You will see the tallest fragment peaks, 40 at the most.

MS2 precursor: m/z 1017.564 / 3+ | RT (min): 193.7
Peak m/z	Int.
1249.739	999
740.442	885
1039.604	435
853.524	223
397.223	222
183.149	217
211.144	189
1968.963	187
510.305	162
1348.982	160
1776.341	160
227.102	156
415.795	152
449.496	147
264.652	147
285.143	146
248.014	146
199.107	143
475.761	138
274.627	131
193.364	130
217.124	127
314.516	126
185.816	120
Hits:
  LGAELGLFM[+15.9949]LTPEVGSGLPIWLPNGAIIR (low, 60%)
  another sequence or form (low, 40%)
Neutral mass: 3049.670 Da
Marked peaks: 740.442 [y7]; 853.524 [y8 +L]; 1039.604 [y9 +W]; 1249.739 [y11 +PI]; 183.149 [int. LP-CO]; 199.107 [int. TP]; 211.144 [int. LP]; 227.102 [int. PE]; 397.223 [int. PIW]; 510.305 [int. LPIW]

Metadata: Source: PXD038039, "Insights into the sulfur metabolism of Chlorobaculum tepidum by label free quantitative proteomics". Organism of origin: Chlorobaculum tepidum TLS. Recorded for this sample: material: whole cell lysate; time: 20 hours post incubation. Protein cleavage by trypsin. Fragmentation used: HCD.